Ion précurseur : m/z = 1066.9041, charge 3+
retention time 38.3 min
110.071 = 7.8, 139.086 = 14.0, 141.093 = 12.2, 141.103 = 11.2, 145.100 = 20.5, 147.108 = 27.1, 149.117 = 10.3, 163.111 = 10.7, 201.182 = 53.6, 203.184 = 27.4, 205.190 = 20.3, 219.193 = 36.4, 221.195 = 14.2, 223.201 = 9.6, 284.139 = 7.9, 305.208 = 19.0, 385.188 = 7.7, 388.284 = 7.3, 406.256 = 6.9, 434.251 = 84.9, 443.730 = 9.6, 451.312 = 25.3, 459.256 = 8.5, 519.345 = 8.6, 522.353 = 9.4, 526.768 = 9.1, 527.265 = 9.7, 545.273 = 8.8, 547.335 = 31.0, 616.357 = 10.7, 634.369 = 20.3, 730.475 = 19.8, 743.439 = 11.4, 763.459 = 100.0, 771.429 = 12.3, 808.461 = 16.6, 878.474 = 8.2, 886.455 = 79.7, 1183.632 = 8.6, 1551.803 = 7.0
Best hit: [+304.2054]-EISHDPSLK[+304.2054]PWTASYDPGSAK[+304.2054], near certain
Modified residues: an iTRAQ 8-plex tag on the N-terminus, an iTRAQ 8-plex tag on K9 and an iTRAQ 8-plex tag on K21
Calculated mass: 3197.7125 Da
Precursor error: -6.9 ppm
Share of listed intensity explained: 60%
Residues the ladder does not order: P6-L8, P10-Y15, P17-S19
Interpreted peaks: y1 = 451.31 | y2 = 522.35 | y5 = 763.46 | y6 = 878.47 | b1 = 434.25 | b2 = 547.34 | b3 = 634.37 | b4 = 771.43 | b5 = 886.46 | b5++ = 443.73 | b8 = 1183.63 | b9++ = 808.46 | b3-H2O = 616.36 | b7-H2O++ = 526.77 | a1 = 406.26 | a2 = 519.35 | int(PW) = 284.14 | int(PWT) = 385.19 | int(PSLK[+304.2054]) = 730.48 | imm H = 110.07 | b7-H2O++ M+1 = 527.27

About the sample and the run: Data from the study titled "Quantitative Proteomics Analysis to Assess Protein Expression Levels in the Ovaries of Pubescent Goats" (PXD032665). Sample from Capra hircus. Recorded for this sample: strain: Anhui white goat; material: ovary; itraq mix: prepubertal and pubertal ovaries. Proteolysis was carried out with trypsin. The data come from Q Exactive HF.